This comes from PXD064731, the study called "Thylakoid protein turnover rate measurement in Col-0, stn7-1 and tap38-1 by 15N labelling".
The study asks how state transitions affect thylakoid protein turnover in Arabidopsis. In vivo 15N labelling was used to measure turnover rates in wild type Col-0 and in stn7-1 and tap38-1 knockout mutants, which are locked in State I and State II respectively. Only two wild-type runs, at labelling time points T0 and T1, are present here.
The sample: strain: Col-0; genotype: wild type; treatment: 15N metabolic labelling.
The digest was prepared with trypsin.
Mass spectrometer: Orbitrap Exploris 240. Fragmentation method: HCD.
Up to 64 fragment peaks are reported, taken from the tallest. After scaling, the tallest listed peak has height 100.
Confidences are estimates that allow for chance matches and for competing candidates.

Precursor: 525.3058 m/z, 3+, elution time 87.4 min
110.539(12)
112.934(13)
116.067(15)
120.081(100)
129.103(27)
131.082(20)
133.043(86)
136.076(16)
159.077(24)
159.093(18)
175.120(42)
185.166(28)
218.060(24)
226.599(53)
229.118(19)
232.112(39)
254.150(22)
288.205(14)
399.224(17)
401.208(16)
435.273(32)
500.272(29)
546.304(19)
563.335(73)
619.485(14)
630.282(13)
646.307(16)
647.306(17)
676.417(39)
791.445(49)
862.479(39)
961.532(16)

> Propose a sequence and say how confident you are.
* ASLEVLVADLQFLR, near certain

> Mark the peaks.
  175.120 y1+
  288.205 y2+
  435.273 y3+
  563.335 y4+
  676.417 y5+
  791.445 y6+
  862.479 y7+
  159.077 b2+
  401.208 b4+
  500.272 b5+
  546.304 y4-NH3+
  254.150 b3-H2O+
  131.082 a2+
  229.118 internal EV
  399.224 internal LVAD
  120.081 imm(F)

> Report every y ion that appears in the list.
y1, y2, y3, y4, y5, y6 and y7.

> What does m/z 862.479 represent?
mz=862.479; ion=y7+; description=the last 7 residues (ADLQFLR), charge 1+